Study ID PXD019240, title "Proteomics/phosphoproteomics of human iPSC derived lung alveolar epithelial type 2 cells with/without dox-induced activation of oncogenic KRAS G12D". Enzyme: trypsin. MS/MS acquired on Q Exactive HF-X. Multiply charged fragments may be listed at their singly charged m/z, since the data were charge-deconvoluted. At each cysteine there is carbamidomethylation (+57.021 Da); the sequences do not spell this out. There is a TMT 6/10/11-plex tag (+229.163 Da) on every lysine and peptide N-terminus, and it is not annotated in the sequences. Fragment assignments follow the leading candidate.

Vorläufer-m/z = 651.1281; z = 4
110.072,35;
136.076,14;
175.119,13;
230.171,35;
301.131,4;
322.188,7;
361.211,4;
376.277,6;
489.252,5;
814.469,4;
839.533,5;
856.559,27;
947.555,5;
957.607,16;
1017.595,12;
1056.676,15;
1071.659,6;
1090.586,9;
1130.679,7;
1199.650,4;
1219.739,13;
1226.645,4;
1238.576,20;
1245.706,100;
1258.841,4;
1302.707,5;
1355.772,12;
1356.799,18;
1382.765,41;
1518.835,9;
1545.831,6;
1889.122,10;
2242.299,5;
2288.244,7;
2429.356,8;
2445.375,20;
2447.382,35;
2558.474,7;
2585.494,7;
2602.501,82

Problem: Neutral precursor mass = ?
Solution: 2600.483 Da, which is the difference m/z − 1.00728 multiplied by 4.

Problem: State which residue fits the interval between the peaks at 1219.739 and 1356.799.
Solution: They sit 137.060 apart, and that matches histidine (H) (residue mass 137.059).

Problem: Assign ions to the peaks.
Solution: 175.119 -> y1 | 856.559 -> y6 | 957.607 -> y7 | 1056.676 -> y8 | 1219.739 -> y9 | 1356.799 -> y10 | 361.211 -> b1 | 1017.595 -> b7 | 1130.679 -> b8 | 1245.706 -> b9 | 1382.765 -> b10 | 1545.831 -> b11 | 839.533 -> y6-NH3 | 301.131 -> internal-HY | 110.072 -> immonium H | 136.076 -> immonium Y | 230.171 -> tag ion

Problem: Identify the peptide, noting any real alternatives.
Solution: MGGGKGAIDHYVTPVKAGR, probability 0.99

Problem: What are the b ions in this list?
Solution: b1, b7, b8, b9, b10 and b11.

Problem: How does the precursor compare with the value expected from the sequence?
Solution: Calculated m/z 651.1280 implies an error of +0.1 ppm.

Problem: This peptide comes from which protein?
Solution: Large ribosomal subunit protein uL16m (MRPL16, Q9NX20), residues 140 to 158.

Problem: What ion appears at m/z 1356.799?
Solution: m/z 1356.799 is due to y10, that is, the last 10 residues (HYVTPVKAGR), charge 1+.